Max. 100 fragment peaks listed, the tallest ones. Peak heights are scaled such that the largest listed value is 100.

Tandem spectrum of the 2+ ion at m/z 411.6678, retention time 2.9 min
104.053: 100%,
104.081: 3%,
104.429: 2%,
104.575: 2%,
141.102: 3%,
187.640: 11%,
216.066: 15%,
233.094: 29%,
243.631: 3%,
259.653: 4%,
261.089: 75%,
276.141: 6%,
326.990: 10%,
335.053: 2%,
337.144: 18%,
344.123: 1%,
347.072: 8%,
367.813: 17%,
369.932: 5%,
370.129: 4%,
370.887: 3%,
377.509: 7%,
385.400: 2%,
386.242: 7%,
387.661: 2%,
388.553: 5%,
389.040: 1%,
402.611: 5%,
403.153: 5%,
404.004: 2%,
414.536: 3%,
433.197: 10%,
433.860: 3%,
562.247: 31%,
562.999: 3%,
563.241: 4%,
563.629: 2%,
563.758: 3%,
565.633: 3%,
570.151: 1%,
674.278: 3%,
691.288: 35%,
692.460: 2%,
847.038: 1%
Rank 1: MEDEGNK
Confidence: uncertain
Peaks accounted for: 104.053 [immonium M] | 233.094 [a2] | 261.089 [b2] | 337.144 [y6-H2O^2+] | 403.153 [prec-NH3^2+] | 562.247 [y5] | 691.288 [y6]

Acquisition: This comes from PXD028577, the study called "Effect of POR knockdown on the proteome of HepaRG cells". Sample source (organism): Homo sapiens. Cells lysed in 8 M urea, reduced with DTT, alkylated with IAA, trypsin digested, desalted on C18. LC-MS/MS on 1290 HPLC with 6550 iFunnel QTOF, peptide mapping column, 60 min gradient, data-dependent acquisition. Experimental condition: strain: HepaRG; material: differentiated HepaRG cells. Digestion: trypsin. MS used: 6550 iFunnel Q-TOF LC/MS.